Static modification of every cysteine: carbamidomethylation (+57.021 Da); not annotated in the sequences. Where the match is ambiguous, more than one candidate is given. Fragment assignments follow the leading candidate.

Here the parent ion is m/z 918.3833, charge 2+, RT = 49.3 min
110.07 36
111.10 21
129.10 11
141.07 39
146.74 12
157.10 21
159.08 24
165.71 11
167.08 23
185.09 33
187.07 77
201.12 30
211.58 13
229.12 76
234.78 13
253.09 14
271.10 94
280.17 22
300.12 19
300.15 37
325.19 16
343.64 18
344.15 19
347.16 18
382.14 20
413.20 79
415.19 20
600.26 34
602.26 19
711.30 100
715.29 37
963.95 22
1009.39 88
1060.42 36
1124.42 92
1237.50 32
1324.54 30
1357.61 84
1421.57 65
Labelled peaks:
271.10  y2
600.26  y5
715.29  y6
1009.39  y8
1124.42  y9
1237.50  y10
1324.54  y11
1421.57  y12
711.30  y12++
187.07  b2
300.15  b3
415.19  b4
253.09  y2-H2O
382.14  y3-H2O
1060.42  y9-CH4SO
159.08  a2
157.10  int. PS-CO
167.08  int. PS-H2O
185.09  int. PS
201.12  int. SL
229.12  int. DL
344.15  int. DLD
413.20  int. LDPS
110.07  imm. H
Best candidate: ADLDPSLDFM(+15.99)DSLEHD
Match probability: 99%
Modified residues: oxidation on M10
Molecular formula: C77H114N18O32S
From protein: Radial spoke head protein 9 homolog (RSPH9, Q9H1X1)
Protein's organism: Homo sapiens
Stretches of unproven order: A1-D2, F9-M10, S12-E14, H15-D16

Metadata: Sample: Homo sapiens. The peptide ions were fragmented by HCD.